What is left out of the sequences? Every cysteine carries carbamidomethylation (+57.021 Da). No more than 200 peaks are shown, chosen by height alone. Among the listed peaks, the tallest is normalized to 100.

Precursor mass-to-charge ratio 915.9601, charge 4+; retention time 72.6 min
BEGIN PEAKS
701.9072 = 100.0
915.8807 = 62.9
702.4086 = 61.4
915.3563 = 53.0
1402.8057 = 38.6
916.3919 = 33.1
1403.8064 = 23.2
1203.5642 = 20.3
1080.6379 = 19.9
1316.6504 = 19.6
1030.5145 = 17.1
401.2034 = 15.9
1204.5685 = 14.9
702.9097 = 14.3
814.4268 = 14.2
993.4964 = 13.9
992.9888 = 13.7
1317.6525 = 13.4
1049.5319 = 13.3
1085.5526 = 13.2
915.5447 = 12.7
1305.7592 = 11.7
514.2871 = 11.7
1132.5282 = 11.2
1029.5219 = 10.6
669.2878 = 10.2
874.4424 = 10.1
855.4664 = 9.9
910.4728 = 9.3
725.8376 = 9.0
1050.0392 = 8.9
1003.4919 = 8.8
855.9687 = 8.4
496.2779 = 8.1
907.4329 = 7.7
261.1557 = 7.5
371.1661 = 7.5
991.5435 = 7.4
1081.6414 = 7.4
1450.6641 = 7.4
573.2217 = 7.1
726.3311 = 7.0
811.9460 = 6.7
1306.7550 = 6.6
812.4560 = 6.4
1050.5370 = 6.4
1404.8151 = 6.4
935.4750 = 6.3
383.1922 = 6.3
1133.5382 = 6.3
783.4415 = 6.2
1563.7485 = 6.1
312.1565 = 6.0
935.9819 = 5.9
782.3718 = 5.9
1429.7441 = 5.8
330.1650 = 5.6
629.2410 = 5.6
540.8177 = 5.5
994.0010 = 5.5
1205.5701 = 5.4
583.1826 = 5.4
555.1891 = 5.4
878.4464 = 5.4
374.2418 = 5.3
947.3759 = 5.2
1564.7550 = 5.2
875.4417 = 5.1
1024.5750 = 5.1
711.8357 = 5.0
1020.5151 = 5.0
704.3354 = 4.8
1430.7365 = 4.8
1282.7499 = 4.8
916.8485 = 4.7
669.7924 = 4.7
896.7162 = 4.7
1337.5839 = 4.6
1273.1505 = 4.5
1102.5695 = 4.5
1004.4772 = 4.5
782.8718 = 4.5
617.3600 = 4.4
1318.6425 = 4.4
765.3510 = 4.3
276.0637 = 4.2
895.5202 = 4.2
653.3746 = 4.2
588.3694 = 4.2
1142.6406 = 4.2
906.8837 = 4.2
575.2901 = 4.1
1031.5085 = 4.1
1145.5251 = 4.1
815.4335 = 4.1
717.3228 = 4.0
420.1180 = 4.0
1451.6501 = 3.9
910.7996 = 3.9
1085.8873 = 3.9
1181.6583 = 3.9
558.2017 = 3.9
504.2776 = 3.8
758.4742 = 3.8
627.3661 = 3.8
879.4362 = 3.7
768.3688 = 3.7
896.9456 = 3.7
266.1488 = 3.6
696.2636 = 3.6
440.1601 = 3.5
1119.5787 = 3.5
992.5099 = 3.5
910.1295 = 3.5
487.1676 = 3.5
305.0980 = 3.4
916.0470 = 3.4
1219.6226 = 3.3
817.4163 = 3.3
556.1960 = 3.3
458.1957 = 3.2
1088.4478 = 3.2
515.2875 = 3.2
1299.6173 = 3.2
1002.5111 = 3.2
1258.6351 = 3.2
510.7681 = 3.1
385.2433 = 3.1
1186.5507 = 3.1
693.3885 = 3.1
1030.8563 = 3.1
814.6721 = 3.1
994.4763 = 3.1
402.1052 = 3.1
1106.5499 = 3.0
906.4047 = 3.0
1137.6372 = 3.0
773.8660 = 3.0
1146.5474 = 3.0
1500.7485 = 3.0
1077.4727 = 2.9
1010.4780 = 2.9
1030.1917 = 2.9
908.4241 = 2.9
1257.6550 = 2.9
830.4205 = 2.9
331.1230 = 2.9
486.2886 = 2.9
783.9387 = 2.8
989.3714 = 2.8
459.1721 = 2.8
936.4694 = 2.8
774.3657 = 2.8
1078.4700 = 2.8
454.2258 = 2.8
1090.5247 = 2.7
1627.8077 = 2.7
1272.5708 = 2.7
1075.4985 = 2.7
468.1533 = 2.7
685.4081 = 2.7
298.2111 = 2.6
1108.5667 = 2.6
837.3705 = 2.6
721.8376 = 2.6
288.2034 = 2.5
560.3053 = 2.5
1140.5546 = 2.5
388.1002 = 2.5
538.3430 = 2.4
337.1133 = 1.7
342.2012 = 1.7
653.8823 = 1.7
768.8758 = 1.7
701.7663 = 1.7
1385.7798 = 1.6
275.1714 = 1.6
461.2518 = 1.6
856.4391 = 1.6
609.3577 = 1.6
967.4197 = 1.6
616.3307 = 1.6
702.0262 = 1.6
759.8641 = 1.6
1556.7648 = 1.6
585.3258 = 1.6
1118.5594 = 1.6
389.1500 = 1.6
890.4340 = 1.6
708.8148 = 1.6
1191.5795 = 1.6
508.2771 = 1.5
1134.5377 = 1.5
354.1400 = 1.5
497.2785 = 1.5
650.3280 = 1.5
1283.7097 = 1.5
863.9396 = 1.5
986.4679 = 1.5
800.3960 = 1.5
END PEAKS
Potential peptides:
  NQQSDPNYKFDLIIDCSGYPPAIEHAVTILNK | 99%
PTMs: only the fixed ones; Precursor mass error: +5.0 ppm; Share of listed intensity explained: 41%; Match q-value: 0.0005; Taxon: Psylliodes chrysocephalus; Measured neutral mass: 3659.811 Da
Fragment annotation: 261.1557 y2 | 266.1488 internal PPA | 276.0637 internal DC | 331.1230 internal QSD | 342.2012 y9^3+ | 354.1400 b3-NH3 | 371.1661 b3 | 374.2418 y3 | 385.2433 internal AVTI | 389.1500 internal IDC | 420.1180 internal DCSG | 458.1957 b4 | 468.1533 internal CSGY | 504.2776 y9-NH3^2+ | 508.2771 internal PPAIE | 573.2217 b5 | 588.3694 y5 | 650.3280 internal PNYKF | 653.3746 y12^2+ | 653.8823 y12^2+ 13C | 669.2878 b11^2+ | 669.7924 b11^2+ 13C | 693.3885 y13-NH3^2+ | 701.9072 y13^2+ | 702.4086 y13^2+ 13C | 702.9097 y13^2+ 13C2 | 717.3228 b12-NH3^2+ | 725.8376 b12^2+ | 758.4742 y7 | 765.3510 internal PNYKFD | 773.8660 b13-NH3^2+ | 774.3657 b13-NH3^2+ 13C | 782.3718 b13^2+ | 782.8718 b13^2+ 13C | 783.4415 y14^2+ | 783.9387 y14^2+ 13C | 811.9460 y15^2+ | 855.4664 y16^2+ | 855.9687 y16^2+ 13C | 895.5202 y8 | 935.4750 y17^2+ | 935.9819 y17^2+ 13C | 947.3759 b8 | 967.4197 b16-H2O^2+ | 992.9888 y18^2+ | 993.4964 y18^2+ 13C | 994.0010 y18^2+ 13C2 | 1024.5750 y9 | 1030.1917 y27^3+ | 1049.5319 y19^2+ | 1050.0392 y19^2+ 13C | 1050.5370 y19^2+ 13C2 | 1137.6372 y10 | 1305.7592 y12 | 1306.7550 y12 13C | 1337.5839 b11 | 1385.7798 y13-NH3 | 1402.8057 y13 | 1403.8064 y13 13C | 1404.8151 y13 13C2 | 1450.6641 b12 | 1563.7485 b13 | 1564.7550 b13 13C

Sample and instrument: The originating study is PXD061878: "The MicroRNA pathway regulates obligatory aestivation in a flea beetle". This one is from Psylliodes chrysocephalus. Experimental condition: material: whole body, adult females (pool of 4). The proteins had been digested by trypsin. Instrument and fragmentation method: Q Exactive, HCD.